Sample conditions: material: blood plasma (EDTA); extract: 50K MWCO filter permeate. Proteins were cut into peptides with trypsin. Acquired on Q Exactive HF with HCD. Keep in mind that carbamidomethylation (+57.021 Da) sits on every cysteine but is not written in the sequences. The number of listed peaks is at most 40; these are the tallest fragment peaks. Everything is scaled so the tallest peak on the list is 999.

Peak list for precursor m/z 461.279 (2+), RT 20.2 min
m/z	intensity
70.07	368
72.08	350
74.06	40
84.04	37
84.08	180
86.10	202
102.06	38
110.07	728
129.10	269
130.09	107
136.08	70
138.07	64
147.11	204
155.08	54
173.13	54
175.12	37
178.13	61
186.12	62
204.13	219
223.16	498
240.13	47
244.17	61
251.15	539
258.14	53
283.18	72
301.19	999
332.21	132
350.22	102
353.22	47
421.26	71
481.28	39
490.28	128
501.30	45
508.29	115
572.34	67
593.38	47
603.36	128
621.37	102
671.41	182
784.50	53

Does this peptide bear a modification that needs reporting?
None.

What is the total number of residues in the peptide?
9 residues.

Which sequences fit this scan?
HLVASLPGK
How sure: 0.99
Lower-ranked matches: none

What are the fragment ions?
y1+ 147.11, y2+ 204.13, y3+ 301.19, y5+ 501.30, y6+ 572.34, y7+ 671.41, y8+ 784.50, b2+ 251.15, b3+ 350.22, b4+ 421.26, b5+ 508.29, b6+ 621.37, y1-H2O+ 129.10, y1-NH3+ 130.09, y2-H2O+ 186.12, y3-H2O+ 283.18, b3-H2O+ 332.21, b5-H2O+ 490.28, b6-H2O+ 603.36, a2+ 223.16, a6+ 593.38, int. PG 155.08, int. VAS-H2O 240.13, int. VAS 258.14, imm P 70.07, imm V 72.08, imm K-NH3 84.08, imm L/I 86.10, imm H 110.07

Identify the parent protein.
Corticosteroid-binding globulin (Serpina6, B2D1U1), residues 52 to 60; number of other genes with the same peptide: 3.

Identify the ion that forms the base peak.
The peak at m/z 301.19 is the ion y3+, which here means the last 3 residues (PGK), charge 1+.

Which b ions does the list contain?
b2, b3, b4, b5 and b6.